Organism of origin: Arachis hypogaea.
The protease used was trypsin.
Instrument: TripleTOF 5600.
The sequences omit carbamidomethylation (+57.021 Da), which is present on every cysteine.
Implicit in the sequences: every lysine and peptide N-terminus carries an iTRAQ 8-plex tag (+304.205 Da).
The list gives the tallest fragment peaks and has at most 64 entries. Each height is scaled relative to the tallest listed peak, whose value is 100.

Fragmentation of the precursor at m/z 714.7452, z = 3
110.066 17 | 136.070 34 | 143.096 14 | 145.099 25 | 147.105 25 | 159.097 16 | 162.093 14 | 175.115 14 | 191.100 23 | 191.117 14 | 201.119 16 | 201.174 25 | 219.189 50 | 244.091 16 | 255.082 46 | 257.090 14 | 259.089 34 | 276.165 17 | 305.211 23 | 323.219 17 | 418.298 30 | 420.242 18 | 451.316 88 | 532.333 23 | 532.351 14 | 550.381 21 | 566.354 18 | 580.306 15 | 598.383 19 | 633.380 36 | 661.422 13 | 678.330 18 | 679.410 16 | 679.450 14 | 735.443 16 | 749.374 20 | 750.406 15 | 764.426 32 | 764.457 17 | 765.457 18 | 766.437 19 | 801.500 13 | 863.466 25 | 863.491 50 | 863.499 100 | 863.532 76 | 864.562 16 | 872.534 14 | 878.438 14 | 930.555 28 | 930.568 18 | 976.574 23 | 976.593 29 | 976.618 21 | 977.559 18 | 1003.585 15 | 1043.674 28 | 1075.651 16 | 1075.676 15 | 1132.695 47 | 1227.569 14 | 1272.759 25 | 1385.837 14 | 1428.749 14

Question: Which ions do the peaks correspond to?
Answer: 863.499: b6; 451.316: y1; 633.380: b4; 764.426: b5; 418.298: b1; 305.211: cleaved tag; 976.574: b7; 550.381: y2; 1075.651: b8; 661.422: y3-H2O

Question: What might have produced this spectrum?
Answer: ISGAMVLVGFPSEVK
Conf.: 99%

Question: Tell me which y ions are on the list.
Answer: y1 and y2.